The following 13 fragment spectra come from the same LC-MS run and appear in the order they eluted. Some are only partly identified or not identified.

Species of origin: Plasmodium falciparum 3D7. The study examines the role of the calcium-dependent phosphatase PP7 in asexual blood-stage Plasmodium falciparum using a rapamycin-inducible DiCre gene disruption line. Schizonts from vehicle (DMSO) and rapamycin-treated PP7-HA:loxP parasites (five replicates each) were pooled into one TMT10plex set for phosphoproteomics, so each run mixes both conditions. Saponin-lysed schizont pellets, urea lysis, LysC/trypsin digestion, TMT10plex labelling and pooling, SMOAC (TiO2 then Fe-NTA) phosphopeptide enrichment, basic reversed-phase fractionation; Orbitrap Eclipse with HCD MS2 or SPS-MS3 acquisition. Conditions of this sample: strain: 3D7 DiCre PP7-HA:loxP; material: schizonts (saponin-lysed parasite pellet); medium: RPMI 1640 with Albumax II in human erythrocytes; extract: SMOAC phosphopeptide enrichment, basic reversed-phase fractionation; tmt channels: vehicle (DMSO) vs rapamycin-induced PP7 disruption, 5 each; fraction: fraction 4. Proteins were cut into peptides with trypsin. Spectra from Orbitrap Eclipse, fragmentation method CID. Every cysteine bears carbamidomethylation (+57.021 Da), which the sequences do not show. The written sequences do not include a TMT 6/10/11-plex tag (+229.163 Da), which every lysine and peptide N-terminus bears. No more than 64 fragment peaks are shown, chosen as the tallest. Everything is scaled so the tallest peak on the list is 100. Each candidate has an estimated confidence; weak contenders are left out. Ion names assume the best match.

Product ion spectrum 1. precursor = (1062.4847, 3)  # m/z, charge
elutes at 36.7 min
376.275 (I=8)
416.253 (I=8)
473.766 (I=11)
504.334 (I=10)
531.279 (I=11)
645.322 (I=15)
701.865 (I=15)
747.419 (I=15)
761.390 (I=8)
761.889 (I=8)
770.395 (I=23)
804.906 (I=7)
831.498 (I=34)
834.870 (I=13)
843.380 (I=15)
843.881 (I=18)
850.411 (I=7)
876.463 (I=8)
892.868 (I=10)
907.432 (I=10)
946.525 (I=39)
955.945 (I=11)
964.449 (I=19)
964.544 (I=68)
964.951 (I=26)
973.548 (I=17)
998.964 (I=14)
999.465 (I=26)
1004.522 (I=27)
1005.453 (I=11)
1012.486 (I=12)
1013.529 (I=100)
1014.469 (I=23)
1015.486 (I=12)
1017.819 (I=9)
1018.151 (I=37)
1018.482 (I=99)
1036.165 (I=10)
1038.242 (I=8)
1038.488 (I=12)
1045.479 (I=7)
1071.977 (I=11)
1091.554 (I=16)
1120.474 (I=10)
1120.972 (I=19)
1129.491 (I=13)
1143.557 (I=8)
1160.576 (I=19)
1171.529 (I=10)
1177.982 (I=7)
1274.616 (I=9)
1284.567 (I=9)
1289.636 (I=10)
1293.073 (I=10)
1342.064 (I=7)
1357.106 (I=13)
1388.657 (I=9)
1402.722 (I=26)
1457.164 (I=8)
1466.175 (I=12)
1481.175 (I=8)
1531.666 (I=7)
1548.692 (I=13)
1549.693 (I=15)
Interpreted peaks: 376.275 [y1], 416.253 [b3++], 473.766 [b4++], 504.334 [y2], 531.279 [b5++], 645.322 [b7++], 701.865 [b8++], 747.419 [y4], 761.390 [b9-H2O++], 761.889 [b9-H2O++ isotope], 770.395 [b9++], 831.498 [b3], 843.380 [y12-H3PO4++], 843.881 [y12-H3PO4++ isotope], 850.411 [b10++], 876.463 [y5], 907.432 [b11++], 946.525 [b4], 955.945 [b12-NH3++], 964.449 [b12++], 964.951 [b12++ isotope], 998.964 [b13-H3PO4++], 999.465 [b13-H3PO4++ isotope], 1004.522 [y6], 1091.554 [y7], 1120.474 [y16++], 1120.972 [y16++ isotope], 1160.576 [y8-H3PO4], 1177.982 [y17++], 1274.616 [y9-H3PO4], 1289.636 [b7], 1388.657 [y10-H3PO4], 1402.722 [b8], 1548.692 [y11-H3PO4], 1549.693 [y11-H3PO4 isotope]
Match: KEDDDNNIHCNNS[+79.9663]SQENEQK (0.95)

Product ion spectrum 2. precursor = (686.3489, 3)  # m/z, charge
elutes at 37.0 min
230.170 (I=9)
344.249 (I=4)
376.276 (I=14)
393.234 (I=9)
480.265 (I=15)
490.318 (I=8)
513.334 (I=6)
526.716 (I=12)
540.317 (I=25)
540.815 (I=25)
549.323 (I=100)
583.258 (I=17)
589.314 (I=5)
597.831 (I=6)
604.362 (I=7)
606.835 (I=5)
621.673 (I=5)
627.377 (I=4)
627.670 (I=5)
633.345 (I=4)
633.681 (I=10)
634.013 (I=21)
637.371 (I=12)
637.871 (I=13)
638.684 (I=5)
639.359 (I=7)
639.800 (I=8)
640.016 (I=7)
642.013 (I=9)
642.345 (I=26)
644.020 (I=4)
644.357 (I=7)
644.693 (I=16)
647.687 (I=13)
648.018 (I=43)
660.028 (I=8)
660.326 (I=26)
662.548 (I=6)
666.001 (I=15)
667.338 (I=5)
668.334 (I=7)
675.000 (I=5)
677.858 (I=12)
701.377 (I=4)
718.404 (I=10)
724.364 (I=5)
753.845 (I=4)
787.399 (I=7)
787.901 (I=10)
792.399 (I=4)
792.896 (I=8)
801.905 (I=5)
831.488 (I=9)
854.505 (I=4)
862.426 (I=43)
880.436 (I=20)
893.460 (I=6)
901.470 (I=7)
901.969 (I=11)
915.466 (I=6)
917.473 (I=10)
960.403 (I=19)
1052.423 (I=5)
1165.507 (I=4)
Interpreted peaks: 230.170 [whole tag], 376.276 [y1], 513.334 [y2], 540.317 [y7-H3PO4++], 540.815 [y7-H3PO4++ isotope], 597.831 [y8-H3PO4++], 627.377 [y3], 787.399 [y11-H3PO4++], 787.901 [y11-H3PO4++ isotope], 792.399 [b11-H3PO4++], 792.896 [b11-H3PO4++ isotope], 854.505 [y5], 862.426 [b5-H2O], 880.436 [b5]
Match: RYSEDS[+79.9663]RINNHK (0.60); alternatively RYS[+79.9663]EDSRINNHK (0.40)

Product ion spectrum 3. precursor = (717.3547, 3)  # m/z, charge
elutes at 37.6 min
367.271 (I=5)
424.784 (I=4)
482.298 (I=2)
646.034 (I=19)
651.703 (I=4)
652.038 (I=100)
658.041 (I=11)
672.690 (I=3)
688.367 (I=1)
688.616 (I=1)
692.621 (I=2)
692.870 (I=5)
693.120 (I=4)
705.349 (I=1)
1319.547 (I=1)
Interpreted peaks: 367.271 [y2++], 424.784 [y3++], 482.298 [y4++], 1319.547 [b10-H3PO4]
Match: GTHTNIS[+79.9663]S[+79.9663]DDKK (0.25); alternatively GTHT[+79.9663]NISS[+79.9663]DDKK (0.15); alternatively GT[+79.9663]HTNISS[+79.9663]DDKK (0.15); alternatively GTHT[+79.9663]NIS[+79.9663]SDDKK (0.10); alternatively other (0.35)

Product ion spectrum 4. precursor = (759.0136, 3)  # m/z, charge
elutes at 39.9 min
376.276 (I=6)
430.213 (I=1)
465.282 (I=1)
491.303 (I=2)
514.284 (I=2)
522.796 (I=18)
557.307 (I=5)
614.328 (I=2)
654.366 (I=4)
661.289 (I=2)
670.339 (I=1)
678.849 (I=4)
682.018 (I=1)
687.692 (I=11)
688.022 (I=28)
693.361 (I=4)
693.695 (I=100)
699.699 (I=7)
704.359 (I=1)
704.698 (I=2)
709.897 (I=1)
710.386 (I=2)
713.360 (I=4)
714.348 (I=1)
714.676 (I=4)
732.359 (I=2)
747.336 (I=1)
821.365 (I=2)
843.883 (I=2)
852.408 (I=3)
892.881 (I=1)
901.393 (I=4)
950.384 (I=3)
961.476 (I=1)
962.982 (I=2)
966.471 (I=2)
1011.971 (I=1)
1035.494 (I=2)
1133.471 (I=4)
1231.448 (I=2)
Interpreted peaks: 376.276 [y1], 465.282 [b4++], 491.303 [y2], 514.284 [b5-NH3++], 522.796 [b5++], 557.307 [b6-H3PO4++], 614.328 [b7-H3PO4++], 654.366 [y3], 678.849 [b8-H3PO4++], 821.365 [y4], 843.883 [b10-H3PO4++], 901.393 [b11-H3PO4++], 950.384 [b11++], 966.471 [y6-H3PO4], 1133.471 [y7-H3PO4], 1231.448 [y7]
Match: NNKNDS[+79.9663]NES[+79.9663]YDK (0.99)

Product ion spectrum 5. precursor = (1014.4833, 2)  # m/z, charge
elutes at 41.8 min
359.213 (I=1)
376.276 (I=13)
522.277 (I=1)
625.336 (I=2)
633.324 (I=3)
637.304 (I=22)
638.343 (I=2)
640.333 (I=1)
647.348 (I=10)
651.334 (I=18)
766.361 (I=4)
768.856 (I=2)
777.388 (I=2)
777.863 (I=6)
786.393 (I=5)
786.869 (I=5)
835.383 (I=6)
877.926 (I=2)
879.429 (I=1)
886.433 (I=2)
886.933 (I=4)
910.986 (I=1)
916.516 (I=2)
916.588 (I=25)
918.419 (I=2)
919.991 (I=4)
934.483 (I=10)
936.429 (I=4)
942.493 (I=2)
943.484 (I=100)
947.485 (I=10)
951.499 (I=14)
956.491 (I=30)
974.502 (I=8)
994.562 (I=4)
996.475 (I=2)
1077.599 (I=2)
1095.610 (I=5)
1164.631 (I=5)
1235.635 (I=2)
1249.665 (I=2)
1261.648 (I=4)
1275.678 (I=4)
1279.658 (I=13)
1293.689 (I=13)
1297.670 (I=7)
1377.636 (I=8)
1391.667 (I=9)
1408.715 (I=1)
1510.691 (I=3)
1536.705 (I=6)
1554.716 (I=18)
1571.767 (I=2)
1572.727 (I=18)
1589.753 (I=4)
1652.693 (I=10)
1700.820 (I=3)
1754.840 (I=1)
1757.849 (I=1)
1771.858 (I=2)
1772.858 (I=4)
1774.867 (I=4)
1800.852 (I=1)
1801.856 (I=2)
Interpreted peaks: 359.213 [b1], 376.276 [y1], 522.277 [b2], 633.324 [y3-H2O], 637.304 [b3], 640.333 [b7-H3PO4++], 647.348 [y7-H3PO4++], 651.334 [y3], 766.361 [y4], 777.863 [b9-H3PO4++], 786.393 [y9-H3PO4++], 835.383 [y9++], 936.429 [y6-H3PO4], 994.562 [b4], 1077.599 [b5-H2O], 1095.610 [b5], 1164.631 [b6-H3PO4], 1279.658 [b7-H3PO4], 1293.689 [y7-H3PO4], 1377.636 [b7], 1391.667 [y7], 1408.715 [y8-H3PO4], 1554.716 [b9-H3PO4], 1571.767 [y9-H3PO4], 1652.693 [b9]
Match: EYDKTS[+79.9663]DCDK (0.95)

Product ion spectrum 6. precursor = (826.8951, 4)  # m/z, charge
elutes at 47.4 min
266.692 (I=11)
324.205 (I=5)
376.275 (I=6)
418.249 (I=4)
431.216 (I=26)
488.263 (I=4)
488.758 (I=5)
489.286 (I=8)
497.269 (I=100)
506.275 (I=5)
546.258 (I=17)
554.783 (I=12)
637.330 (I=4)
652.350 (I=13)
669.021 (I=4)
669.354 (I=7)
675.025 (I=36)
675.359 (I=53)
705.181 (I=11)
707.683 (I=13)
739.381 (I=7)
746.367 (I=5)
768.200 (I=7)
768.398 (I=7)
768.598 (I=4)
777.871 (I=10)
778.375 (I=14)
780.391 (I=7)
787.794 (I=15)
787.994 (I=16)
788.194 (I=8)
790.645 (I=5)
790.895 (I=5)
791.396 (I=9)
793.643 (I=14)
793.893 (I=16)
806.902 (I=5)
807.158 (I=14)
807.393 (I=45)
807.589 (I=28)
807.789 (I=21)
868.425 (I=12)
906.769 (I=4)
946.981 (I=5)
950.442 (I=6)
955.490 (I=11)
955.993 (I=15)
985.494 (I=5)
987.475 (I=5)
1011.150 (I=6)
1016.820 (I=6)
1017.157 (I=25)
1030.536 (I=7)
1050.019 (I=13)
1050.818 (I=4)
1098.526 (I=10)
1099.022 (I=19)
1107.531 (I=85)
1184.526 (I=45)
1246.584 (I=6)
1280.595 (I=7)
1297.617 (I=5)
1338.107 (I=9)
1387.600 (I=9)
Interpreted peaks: 266.692 [y2++], 324.205 [y3++], 376.275 [y1], 418.249 [b2], 489.286 [b3], 497.269 [y6-H3PO4++], 546.258 [y6++], 554.783 [y7-H3PO4++], 652.350 [b4], 707.683 [y13+++], 739.381 [b5], 868.425 [b6], 955.490 [y12-H3PO4++], 955.993 [y12-H3PO4++ isotope], 985.494 [b14++], 1050.019 [b15++], 1098.526 [b16-H2O++], 1099.022 [b16-NH3++], 1107.531 [b16++], 1184.526 [b9], 1297.617 [b10], 1338.107 [b20-H3PO4++]
Match: STAYSENSDISNNKEDYNS[+79.9663]DRK (0.99)

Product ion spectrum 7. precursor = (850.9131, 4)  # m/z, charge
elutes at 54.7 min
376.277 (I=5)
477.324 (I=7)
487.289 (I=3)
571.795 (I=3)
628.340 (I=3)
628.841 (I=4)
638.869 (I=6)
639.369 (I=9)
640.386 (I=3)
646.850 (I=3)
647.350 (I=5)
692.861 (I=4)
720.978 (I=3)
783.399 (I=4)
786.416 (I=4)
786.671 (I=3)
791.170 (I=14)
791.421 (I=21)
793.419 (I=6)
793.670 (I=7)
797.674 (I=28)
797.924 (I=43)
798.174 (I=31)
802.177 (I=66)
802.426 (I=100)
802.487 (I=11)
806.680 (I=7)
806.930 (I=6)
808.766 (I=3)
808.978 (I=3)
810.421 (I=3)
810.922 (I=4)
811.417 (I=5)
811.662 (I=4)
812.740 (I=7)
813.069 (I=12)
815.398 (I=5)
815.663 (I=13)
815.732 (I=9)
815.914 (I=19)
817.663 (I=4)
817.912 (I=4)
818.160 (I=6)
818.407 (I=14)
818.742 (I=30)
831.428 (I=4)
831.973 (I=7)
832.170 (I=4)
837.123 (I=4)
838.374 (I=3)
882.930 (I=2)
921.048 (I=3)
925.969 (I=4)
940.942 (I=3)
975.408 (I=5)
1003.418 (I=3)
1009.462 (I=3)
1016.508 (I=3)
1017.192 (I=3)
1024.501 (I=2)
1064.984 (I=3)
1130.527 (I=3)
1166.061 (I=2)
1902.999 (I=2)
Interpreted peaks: 376.277 [y1], 487.289 [b5-H3PO4++], 571.795 [b6++], 628.340 [b7++], 628.841 [b7++ isotope], 638.869 [y7++], 639.369 [y7++ isotope], 692.861 [b8++], 810.421 [y10++], 810.922 [y10++ isotope], 811.417 [y10++ 2nd isotope], 1024.501 [y14-H3PO4++], 1064.984 [y14-NH3++]
Match: SKTS[+79.9663]EALES[+79.9663]TENNDKGNEENK (0.35); alternatively S[+79.9663]KTSEALES[+79.9663]TENNDKGNEENK (0.15); alternatively SKTS[+79.9663]EALEST[+79.9663]ENNDKGNEENK (0.15); alternatively SKT[+79.9663]SEALES[+79.9663]TENNDKGNEENK (0.10); alternatively other (0.25)

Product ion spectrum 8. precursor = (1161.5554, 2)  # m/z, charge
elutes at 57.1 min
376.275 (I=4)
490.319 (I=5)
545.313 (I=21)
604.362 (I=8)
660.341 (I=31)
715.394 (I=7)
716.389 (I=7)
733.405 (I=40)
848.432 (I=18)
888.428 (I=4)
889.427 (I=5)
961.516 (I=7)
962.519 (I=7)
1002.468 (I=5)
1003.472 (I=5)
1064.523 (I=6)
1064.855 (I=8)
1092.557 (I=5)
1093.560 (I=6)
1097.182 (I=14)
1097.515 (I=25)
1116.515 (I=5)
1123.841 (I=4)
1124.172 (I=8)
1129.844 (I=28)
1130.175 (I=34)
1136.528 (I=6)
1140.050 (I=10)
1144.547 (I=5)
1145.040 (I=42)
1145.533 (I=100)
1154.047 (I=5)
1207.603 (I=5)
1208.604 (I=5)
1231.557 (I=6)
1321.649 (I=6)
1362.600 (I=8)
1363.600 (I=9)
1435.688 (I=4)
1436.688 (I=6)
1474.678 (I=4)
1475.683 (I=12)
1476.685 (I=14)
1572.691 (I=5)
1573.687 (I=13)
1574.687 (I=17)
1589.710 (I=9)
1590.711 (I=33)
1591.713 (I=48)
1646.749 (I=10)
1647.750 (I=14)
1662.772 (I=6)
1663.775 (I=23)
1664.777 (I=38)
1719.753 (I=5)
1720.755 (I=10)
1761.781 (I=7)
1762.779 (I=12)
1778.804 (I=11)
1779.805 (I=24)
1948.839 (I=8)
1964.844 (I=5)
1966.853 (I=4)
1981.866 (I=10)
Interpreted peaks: 376.275 [y1], 490.319 [y2], 545.313 [b3], 604.362 [y3], 660.341 [b4], 715.394 [y4-H2O], 733.405 [y4], 848.432 [y5], 888.428 [b6], 961.516 [y6], 962.519 [y6 isotope], 1002.468 [b7], 1003.472 [b7 isotope], 1092.557 [y7], 1093.560 [y7 isotope], 1116.515 [b8], 1474.678 [b11], 1572.691 [b12-NH3], 1589.710 [b12], 1662.772 [y12]
Match: LSDDNNNNNMIDENNK (0.99)

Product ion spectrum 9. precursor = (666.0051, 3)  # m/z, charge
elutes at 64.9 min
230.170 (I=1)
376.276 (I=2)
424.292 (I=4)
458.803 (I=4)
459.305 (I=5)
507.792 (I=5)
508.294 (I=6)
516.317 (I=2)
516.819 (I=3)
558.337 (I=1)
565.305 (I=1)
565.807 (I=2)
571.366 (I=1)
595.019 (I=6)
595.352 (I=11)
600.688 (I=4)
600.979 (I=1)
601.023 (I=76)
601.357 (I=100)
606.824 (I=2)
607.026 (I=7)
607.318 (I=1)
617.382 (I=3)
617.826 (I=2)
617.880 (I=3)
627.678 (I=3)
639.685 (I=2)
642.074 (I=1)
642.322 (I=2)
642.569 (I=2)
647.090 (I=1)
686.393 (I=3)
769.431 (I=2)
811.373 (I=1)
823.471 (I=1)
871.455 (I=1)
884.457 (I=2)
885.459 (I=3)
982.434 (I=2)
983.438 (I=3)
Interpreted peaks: 230.170 [whole tag], 376.276 [y1], 424.292 [y3++], 458.803 [y4-H3PO4++], 459.305 [y4-H3PO4++ isotope], 507.792 [y4++], 508.294 [y4++ isotope], 516.317 [y5-H3PO4++], 565.305 [y5++], 571.366 [b3], 606.824 [y6-H3PO4++], 686.393 [b4], 769.431 [b5-H3PO4], 884.457 [b6-H3PO4], 982.434 [b6]
Match: LVEDT[+79.9663]DS[+79.9663]NKK (0.90)

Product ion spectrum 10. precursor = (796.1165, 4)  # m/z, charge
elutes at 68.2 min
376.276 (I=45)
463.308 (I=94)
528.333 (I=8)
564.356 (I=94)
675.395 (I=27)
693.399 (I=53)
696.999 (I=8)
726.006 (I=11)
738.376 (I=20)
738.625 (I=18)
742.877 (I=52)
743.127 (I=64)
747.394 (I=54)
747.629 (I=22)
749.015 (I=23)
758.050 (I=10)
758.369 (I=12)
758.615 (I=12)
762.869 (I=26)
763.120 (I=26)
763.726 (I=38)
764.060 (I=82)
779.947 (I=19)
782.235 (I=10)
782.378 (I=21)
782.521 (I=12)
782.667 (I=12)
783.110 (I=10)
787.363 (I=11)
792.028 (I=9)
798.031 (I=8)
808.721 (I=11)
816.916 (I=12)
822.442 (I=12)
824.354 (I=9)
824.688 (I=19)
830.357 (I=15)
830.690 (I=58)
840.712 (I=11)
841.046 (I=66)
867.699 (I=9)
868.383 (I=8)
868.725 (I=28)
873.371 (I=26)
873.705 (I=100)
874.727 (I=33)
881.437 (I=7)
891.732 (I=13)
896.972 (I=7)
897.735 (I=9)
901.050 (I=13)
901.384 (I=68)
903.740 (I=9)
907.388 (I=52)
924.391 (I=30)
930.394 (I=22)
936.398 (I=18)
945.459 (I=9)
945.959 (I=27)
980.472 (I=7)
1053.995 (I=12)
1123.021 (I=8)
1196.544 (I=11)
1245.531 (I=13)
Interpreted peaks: 376.276 [y1], 463.308 [y2], 564.356 [y3], 675.395 [b7++], 693.399 [y4], 822.442 [y5], 830.357 [b16+++], 873.371 [b17+++]
Match: KRTNIYDSDEESES[+79.9663]S[+79.9663]EETSK (0.15); alternatively KRTNIYDSDEES[+79.9663]ESS[+79.9663]EETSK (0.15); alternatively KRTNIY[+79.9663]DSDEESESS[+79.9663]EETSK (0.10); alternatively KRTNIYDS[+79.9663]DEESESS[+79.9663]EETSK (0.10); alternatively other (0.50)

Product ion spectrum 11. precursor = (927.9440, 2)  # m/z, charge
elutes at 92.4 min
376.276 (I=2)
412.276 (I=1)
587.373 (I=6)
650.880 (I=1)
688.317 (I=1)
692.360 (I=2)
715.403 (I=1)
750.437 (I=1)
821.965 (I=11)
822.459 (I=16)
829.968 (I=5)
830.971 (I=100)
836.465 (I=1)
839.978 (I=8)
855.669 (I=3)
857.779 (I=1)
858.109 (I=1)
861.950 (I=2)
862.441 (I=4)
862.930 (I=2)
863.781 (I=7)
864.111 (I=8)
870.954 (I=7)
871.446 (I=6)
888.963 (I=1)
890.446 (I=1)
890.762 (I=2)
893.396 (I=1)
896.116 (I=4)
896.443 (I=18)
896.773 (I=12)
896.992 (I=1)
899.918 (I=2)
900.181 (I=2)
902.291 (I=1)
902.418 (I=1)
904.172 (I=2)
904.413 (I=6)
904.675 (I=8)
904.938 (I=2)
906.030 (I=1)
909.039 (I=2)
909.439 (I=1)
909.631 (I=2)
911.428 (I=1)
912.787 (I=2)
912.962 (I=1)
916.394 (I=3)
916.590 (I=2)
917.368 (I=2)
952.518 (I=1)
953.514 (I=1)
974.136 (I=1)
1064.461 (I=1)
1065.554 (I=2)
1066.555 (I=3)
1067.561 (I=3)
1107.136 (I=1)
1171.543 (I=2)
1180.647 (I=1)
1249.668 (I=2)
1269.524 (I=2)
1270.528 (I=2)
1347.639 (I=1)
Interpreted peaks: 376.276 [y1], 412.276 [b2-H3PO4], 587.373 [y3], 692.360 [b4-H3PO4], 750.437 [y4], 1065.554 [y7]
Match: S[+79.9663]IS[+79.9663]INSNYPNK (0.85); alternatively other (0.15)

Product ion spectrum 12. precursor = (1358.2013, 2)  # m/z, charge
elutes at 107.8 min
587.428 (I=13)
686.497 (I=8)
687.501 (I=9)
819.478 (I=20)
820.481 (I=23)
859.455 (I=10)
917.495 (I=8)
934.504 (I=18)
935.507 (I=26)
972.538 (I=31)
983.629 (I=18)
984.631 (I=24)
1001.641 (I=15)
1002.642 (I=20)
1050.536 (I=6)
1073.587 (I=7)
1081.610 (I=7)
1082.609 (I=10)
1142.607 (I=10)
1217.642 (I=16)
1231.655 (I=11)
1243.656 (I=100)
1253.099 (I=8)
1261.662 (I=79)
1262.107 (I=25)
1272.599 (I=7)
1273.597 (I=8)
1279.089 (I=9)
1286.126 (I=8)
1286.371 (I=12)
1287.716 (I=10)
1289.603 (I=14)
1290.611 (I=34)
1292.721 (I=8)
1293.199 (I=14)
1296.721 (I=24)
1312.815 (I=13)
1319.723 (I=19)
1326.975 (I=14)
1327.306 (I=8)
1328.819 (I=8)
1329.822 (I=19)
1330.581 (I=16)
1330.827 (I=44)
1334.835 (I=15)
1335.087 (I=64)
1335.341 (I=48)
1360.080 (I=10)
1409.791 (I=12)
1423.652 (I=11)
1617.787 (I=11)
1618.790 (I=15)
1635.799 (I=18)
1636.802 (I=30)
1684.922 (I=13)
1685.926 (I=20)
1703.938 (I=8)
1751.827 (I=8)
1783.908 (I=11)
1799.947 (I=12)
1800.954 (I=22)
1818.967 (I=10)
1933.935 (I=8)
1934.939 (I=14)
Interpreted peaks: 587.428 [b1], 686.497 [b2], 819.478 [y5], 934.504 [y6], 983.629 [b5-H3PO4], 1081.610 [b5], 1082.609 [b5 isotope], 1289.603 [y9-H2O]
Match: KVS[+79.9663]IDLVDEEDDISNEK (0.90)

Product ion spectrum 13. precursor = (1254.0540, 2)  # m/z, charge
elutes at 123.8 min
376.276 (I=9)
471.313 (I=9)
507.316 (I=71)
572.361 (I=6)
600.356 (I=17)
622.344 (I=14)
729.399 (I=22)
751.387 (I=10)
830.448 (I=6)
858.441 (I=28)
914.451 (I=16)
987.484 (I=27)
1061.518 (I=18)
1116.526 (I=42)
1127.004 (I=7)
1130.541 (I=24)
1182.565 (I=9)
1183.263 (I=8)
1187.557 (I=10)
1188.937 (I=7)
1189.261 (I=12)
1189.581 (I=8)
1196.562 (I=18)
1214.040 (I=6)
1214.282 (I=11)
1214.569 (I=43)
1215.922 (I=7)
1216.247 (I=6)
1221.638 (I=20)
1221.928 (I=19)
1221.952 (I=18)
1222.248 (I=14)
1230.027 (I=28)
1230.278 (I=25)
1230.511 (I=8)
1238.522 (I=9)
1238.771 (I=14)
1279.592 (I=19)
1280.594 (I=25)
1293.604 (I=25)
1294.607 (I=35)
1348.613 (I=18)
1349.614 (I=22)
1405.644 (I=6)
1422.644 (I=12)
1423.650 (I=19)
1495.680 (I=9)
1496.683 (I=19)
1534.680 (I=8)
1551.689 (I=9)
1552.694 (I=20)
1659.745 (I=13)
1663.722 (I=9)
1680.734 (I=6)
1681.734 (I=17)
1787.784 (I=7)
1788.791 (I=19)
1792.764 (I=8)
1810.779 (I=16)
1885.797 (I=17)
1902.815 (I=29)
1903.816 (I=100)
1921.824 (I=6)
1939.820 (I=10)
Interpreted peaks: 376.276 [y1], 471.313 [b2], 507.316 [y2], 572.361 [a3], 600.356 [b3], 622.344 [y3], 729.399 [b4], 751.387 [y4], 830.448 [a5], 858.441 [b5], 914.451 [y5], 987.484 [b6], 1061.518 [y6], 1116.526 [b7], 1130.541 [y7-H3PO4], 1279.592 [b8], 1280.594 [b8 isotope], 1293.604 [y8-H3PO4], 1294.607 [y8-H3PO4 isotope], 1348.613 [b9-H3PO4], 1349.614 [b9-H3PO4 isotope], 1422.644 [y9-H3PO4], 1423.650 [y9-H3PO4 isotope], 1495.680 [b10-H3PO4], 1551.689 [y10-H3PO4], 1680.734 [y11-H3PO4], 1787.784 [b12-H3PO4], 1902.815 [b13-H3PO4]
Match: LQEEEEEYS[+79.9663]FYEDMK (0.99)